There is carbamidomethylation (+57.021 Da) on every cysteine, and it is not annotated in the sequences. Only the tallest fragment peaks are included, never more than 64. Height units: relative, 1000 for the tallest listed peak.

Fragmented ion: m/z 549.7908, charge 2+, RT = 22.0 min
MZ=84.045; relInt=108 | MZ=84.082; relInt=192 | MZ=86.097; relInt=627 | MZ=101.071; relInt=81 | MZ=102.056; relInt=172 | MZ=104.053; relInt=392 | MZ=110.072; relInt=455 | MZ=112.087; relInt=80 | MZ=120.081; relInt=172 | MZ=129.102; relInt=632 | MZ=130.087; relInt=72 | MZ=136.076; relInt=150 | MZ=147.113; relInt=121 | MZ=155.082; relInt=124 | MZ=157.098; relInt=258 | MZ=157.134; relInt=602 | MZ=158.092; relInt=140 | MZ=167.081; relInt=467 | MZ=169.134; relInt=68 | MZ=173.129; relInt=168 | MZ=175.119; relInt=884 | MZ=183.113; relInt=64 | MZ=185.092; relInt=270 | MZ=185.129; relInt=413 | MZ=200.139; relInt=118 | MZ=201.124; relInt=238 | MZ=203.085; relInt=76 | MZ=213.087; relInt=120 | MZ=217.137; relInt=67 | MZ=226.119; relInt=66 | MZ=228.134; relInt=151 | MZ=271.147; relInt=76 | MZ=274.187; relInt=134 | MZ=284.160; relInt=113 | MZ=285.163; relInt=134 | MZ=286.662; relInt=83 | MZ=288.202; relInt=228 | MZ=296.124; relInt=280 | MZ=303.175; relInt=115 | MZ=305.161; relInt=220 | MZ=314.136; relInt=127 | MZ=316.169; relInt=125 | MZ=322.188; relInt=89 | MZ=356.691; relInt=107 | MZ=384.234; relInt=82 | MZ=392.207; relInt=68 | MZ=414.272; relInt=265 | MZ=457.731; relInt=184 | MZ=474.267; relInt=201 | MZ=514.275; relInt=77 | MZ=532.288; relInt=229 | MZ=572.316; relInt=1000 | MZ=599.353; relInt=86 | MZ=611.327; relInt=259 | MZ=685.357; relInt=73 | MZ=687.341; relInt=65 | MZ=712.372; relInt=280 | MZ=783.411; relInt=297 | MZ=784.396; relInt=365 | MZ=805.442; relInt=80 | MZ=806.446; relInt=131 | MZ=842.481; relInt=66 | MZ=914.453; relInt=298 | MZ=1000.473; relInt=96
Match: ALMATHGELR, 0.99
Chemical formula: C46H79N15O14S | Theoretical neutral mass: 1097.5652 Da | Cleavages seen: 8 of 9 | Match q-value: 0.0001 | Protein: Long-chain-fatty-acid CoA ligase (MXAN_1528, Q1DC43) | Protein positions: 840-849 | Measured neutral mass: 1097.567 Da | Order taken from the database: G7-E8
What each peak is: imm. E-18 = 84.045; imm. L/I = 86.097; imm. E = 102.056; imm. M = 104.053; imm. H = 110.072; imm. R-17 = 112.087; a2 = 157.134; y1-17 = 158.092; y1 = 175.119; b2 = 185.129; int. MA = 203.085; y2 = 288.202; b3 = 316.169; y6^2 = 356.691; y7^2 = 392.207; y8^2 = 457.731; y4 = 474.267; y9^2 = 514.275; y5 = 611.327; y6 = 712.372; y7 = 783.411; y8 = 914.453

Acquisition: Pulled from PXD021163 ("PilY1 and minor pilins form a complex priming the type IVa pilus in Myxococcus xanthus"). Species: Myxococcus xanthus DK 1622. Sample details: strain: DK1622 derivative. Proteins were digested with trypsin. The measurements were made on Q Exactive.